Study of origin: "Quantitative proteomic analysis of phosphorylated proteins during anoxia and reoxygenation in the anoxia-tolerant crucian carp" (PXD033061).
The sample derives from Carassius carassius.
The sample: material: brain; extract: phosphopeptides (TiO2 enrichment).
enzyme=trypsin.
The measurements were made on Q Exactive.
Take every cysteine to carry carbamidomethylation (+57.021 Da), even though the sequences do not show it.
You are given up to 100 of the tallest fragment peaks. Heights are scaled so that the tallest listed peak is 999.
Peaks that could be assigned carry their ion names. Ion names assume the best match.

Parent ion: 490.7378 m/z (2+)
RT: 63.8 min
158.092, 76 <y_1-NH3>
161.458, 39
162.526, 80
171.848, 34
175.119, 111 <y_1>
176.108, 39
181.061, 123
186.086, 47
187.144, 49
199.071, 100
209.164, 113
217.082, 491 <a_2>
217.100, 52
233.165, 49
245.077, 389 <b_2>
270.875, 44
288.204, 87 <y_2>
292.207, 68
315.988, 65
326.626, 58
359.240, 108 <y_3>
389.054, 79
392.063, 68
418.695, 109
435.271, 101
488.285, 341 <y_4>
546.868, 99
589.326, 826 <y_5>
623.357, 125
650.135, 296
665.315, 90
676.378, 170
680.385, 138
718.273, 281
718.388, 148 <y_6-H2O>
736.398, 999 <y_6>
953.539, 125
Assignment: DEFTEALR [confident]
Mods: none
Matched intensity: 58%
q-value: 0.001
Protein: Tripeptidyl-peptidase 2 (tpp2, A0A6P6NP01)
Protein positions: 1033-1040
Precursor neutral mass: 979.461 Da
Order taken from the database: D1-E2